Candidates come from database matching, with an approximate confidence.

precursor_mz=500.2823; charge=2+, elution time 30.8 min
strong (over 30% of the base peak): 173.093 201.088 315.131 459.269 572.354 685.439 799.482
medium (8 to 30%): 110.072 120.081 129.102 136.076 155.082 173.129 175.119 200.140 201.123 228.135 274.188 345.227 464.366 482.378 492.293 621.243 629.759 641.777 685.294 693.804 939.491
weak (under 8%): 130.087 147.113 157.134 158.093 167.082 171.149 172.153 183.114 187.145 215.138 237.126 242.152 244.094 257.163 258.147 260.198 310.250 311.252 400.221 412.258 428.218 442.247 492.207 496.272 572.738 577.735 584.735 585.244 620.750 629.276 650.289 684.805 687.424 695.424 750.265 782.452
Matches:
1. AENILNAVR	0.99
Mods: none
Share of listed intensity explained: 55%
Precursor neutral mass: 998.550 Da
Order not shown by the fragments: A1-E2
Matched peaks:
y1-NH3+: 158.09
a2+: 173.09
y1+: 175.12
int NI-CO: 200.14
b2+: 201.09
int NI: 228.14
int EN: 244.09
y2-NH3+: 257.16
y2+: 274.19
b3+: 315.13
y3+: 345.23
a4+: 400.22
int ILNA: 412.26
b4+: 428.22
y4-NH3+: 442.25
y4+: 459.27
y5+: 572.35
y6+: 685.44
y7-NH3+: 782.45
y7+: 799.48

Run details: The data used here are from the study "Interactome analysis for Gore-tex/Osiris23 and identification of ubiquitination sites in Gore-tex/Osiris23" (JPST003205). This one is from Drosophila melanogaster. The sample: strain: Schneider 2 (S2) cells; material: cultured cells; medium: Sf-900II serum-free medium. Digestion protease: trypsin.